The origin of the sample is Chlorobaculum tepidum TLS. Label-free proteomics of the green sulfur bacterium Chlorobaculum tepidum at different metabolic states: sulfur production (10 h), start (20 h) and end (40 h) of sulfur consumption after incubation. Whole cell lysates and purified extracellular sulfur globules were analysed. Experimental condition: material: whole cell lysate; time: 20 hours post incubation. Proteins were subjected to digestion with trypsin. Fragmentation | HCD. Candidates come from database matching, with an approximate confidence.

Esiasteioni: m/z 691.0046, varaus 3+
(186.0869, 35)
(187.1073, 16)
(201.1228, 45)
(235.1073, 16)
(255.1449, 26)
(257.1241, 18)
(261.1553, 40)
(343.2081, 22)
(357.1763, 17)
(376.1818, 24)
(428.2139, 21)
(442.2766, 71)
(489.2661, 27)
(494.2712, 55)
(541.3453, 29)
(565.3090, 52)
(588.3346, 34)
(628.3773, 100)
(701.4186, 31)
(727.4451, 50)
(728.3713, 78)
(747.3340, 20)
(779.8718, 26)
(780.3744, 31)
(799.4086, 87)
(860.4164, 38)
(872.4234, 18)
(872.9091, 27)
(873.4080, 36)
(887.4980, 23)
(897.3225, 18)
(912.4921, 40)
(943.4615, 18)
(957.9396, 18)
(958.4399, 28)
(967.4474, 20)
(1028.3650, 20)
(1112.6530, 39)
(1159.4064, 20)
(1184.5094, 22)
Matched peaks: none made
Candidates: no confident match